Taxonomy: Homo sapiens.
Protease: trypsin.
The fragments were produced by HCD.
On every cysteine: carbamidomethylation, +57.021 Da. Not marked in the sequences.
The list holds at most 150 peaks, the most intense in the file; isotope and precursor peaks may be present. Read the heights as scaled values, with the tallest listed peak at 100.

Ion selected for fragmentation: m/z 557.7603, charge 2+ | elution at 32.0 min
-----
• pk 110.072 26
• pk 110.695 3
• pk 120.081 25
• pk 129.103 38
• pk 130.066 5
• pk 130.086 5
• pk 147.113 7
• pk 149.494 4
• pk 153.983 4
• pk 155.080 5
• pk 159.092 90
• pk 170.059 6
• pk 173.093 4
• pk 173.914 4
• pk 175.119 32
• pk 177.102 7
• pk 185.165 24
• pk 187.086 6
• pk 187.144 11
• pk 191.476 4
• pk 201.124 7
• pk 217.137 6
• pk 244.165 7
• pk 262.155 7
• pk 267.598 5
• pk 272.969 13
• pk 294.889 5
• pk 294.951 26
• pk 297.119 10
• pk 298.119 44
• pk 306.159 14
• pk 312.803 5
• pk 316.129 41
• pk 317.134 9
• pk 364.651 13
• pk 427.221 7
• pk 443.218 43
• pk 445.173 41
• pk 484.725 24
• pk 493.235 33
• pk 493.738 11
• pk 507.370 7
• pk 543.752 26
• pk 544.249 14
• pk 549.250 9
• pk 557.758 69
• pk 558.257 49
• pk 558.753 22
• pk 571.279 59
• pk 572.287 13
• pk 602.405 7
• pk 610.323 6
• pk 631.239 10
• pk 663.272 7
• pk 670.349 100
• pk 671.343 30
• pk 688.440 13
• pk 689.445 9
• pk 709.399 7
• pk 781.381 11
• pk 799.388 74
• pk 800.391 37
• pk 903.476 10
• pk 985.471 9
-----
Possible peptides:
1) [Acetyl]-SWEVQHMR, 99%
Theoretical neutral mass: 1113.5026 Da
Precursor mass error: +3.1 ppm
Bond coverage: 7 of 7
Protein's organism: Homo sapiens
Order taken from the database: none
Annotation:
imm H: 110.072
imm W: 159.092
y1: 175.119
b2-H2O: 298.119
y2: 306.159
b2: 316.129
b2 isotope: 317.134
y3: 443.218
b3: 445.173
y7-NH3 2+: 484.725
y7 2+: 493.235
y7 2+ isotope: 493.738
parent-NH3 2+: 549.250
parent 2+: 557.758
parent 2+ isotope: 558.257
y4: 571.279
y4 isotope: 572.287
y5: 670.349
y6-H2O: 781.381
y6: 799.388
y6 isotope: 800.391
y7: 985.471